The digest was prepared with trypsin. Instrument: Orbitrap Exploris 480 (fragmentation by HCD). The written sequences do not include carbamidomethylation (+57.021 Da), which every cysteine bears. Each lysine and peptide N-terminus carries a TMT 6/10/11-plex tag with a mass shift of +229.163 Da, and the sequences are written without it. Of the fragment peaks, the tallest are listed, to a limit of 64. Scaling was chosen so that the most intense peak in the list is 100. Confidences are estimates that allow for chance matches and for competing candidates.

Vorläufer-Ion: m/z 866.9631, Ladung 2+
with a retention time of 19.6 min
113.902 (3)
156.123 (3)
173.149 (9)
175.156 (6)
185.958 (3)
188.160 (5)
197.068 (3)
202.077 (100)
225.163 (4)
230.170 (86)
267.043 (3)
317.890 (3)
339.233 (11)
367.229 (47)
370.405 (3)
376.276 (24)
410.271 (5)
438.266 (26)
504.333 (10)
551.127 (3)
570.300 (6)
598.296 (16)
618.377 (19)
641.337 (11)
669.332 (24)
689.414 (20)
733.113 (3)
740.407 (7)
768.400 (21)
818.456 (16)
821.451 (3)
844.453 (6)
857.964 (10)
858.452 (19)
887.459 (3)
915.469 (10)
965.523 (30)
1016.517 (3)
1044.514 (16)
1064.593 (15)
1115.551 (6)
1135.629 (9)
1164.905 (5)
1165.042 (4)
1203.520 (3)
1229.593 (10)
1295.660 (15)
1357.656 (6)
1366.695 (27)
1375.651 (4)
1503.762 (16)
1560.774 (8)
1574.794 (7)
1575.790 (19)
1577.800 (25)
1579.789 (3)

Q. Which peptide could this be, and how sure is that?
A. HACAVFEANQK (very high)

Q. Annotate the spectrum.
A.
ion	m/z
y1	376.28
y2	504.33
y3	618.38
y4	689.41
y5	818.46
y6	965.52
y7	1064.59
y8	1135.63
y9	1295.66
y10	1366.70
b1	367.23
b2	438.27
b3	598.30
b4	669.33
b5	768.40
b6	915.47
b7	1044.51
b8	1115.55
b9	1229.59
b10	1357.66
a1	339.23
a2	410.27
a3	570.30
a4	641.34
a5	740.41
a7	1016.52
precursor-H2O 2+	857.96
precursor-NH3 2+	858.45
tag ion	230.17

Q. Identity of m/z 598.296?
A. At m/z 598.296: b3, corresponding to the first 3 residues (HAC), charge 1+.

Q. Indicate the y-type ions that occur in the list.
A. y1, y2, y3, y4, y5, y6, y7, y8, y9 and y10.

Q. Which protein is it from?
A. Agmatinase (speB, A0A1Z3W3N6, Chryseobacterium indologenes), residues 146 to 156 (shared; other genes: 3).